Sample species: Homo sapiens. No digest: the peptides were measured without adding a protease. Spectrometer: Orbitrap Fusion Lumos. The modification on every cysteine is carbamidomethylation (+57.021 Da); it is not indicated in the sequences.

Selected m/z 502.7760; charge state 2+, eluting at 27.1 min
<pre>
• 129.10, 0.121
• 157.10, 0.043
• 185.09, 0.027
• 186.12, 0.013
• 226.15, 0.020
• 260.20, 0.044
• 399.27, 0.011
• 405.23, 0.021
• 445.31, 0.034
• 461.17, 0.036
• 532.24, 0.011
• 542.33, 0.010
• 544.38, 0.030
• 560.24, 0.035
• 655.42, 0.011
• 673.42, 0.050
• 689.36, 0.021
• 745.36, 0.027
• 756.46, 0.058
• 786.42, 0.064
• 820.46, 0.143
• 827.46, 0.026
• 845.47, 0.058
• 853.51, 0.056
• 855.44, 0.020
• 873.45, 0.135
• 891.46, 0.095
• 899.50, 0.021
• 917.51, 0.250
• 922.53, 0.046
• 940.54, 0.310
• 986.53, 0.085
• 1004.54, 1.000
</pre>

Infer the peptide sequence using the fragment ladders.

Since the precursor at m/z 502.7760 has charge 2+, its neutral mass is 1003.537 Da.

y series, C-terminal end first, starting from the mass of water plus a proton (19.018):
y2 260.20: +241.18 = a gap (could be K + L/I, in either order)
y4 445.31: +185.11 = a gap (could be G + K, in either order)
y5 544.38: +99.07 = V
y6 673.42: +129.04 = E
y7 820.46: +147.04 = M(+15.99)
y8 917.51: +97.05 = P
The last y ion falls 87.03 short of MH+, which corresponds to S

Stepping through the b ions from the N-terminus, beginning from a proton (1.007):
b2 185.09: +184.08 = a gap (could be P + S, in either order)
b4 461.17: +276.08 = a gap (could be E + M(+15.99), in either order)
b5 560.24: +99.07 = V
b7 745.36: +185.12 = a gap (could be G + K, in either order)
b8 873.45: +128.09 = K
What remains between the final b ion and the whole peptide (MH+, less water)? 113.08 = L/I

Reading, N- to C-terminus: SPM[Oxidation]EV[gap 185.12]KL (unresolved stretches are given as masses). L is written for L/I.

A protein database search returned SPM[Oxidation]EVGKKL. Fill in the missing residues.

185.12: GK, 185.116 by calculation
Peptide mass: 1003.537 Da (calculated).

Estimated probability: 99%
Explained peaks: 260.20 y2, 445.31 y4, 544.38 y5, 673.42 y6, 820.46 y7, 917.51 y8, 185.09 b2, 461.17 b4, 560.24 b5, 745.36 b7, 873.45 b8, 655.42 y6-H2O, 756.46 y7-CH4SO, 853.51 y8-CH4SO, 899.50 y8-H2O, 855.44 b8-H2O, 157.10 a2, 532.24 a5, 1004.54 precursor